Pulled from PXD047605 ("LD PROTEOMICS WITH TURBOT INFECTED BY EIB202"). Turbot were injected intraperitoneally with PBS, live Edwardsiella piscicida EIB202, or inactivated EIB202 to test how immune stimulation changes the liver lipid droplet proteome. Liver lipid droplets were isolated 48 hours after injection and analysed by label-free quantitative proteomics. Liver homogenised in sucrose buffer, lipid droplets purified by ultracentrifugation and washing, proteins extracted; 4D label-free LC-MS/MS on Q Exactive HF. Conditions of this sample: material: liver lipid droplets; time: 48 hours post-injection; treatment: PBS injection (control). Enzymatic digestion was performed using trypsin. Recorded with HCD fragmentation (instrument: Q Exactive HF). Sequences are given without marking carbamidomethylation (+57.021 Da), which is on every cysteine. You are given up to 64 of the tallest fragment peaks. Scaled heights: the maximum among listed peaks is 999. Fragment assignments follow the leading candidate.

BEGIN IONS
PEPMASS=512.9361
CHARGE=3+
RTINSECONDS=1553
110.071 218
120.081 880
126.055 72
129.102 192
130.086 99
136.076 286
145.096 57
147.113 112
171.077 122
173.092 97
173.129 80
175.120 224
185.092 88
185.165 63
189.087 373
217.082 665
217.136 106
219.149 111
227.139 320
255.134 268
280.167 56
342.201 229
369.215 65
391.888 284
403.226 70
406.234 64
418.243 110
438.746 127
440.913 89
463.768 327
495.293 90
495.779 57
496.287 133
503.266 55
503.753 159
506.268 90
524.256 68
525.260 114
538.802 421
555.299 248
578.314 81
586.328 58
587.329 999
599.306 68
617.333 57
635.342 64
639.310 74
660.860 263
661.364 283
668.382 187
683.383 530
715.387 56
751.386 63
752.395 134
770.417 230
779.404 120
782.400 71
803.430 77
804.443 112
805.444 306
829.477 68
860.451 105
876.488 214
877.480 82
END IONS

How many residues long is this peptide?
It has 14 residues.

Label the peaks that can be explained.
175.120 = y1 +R, 418.243 = y4 +SVG, 555.299 = y5 +H, 668.382 = y6 +L, 805.444 = y7 +H, 403.226 = y7^2, 876.488 = y8 +A, 438.746 = y8^2, 495.293 = y9^2 +I, 538.802 = y10^2 +S, 587.329 = y11^2 +P, 391.888 = y11^3, 660.860 = y12^2 +F, 440.913 = y12^3, 217.082 = b2 +SE, 578.314 = y11-H2O^2, 189.087 = a2, 185.092 = int. PS, 369.215 = int. PSIA, 110.071 = immonium H, 120.081 = immonium F, 661.364 = y12^2 iso1

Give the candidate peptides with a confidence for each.
SEFPSIAHLHSVGR (99%)